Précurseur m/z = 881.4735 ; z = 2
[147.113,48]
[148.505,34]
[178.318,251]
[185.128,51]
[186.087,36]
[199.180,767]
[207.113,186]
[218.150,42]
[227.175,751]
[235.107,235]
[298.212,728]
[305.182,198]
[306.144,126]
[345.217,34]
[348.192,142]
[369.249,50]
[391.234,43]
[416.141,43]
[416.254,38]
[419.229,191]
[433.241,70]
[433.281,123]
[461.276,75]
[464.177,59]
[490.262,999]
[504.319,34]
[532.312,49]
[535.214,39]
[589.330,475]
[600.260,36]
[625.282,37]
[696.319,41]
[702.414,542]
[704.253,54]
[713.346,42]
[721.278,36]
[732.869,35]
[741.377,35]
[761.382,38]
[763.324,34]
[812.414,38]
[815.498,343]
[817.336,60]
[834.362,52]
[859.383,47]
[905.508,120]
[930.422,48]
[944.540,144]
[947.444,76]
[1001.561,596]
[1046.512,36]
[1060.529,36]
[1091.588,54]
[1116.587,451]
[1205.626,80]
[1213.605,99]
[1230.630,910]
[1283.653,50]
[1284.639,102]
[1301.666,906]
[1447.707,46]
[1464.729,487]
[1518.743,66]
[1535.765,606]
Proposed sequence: IIAYANDGEILVGQSAK (confident)
Modified residues: none
Elemental formula: C78H128N20O26
Calculated monoisotopic mass: 1760.9309 Da
Precursor error: +0.9 ppm
Explained intensity: 90%
Bond coverage: 15 of 16
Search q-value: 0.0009
Peptide ends: one end was not made by the enzyme
Stretches of unproven order: none
Fragment ions:
147.11: y1+
218.15: y2+
305.18: y3+
433.24: y4+
490.26: y5+
589.33: y6+
702.41: y7+
815.50: y8+
944.54: y9+
1001.56: y10+
1116.59: y11+
1230.63: y12+
1301.67: y13+
1464.73: y14+
732.87: y14++
1535.77: y15+
227.18: b2+
298.21: b3+
461.28: b4+
532.31: b5+
761.38: b7+
947.44: b9+
1060.53: b10+
1213.61: y12-NH3+
1283.65: y13-H2O+
1284.64: y13-NH3+
1447.71: y14-NH3+
1518.74: y15-NH3+
930.42: b9-NH3+
199.18: a2+
433.28: a4+
504.32: a5+
185.13: internal-IA
186.09: internal-AN
207.11: internal-AY-CO
235.11: internal-AY
306.14: internal-AYA
348.19: internal-IAY
416.14: internal-NDGE
419.23: internal-IAYA
464.18: internal-YAND

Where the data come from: Conditions of this sample: organism: Homo sapiens; method: Orbitrap Fusion Lumos, trypsin digest, EThcD. Proteins were digested with trypsin. Fragment ions were generated by HCD.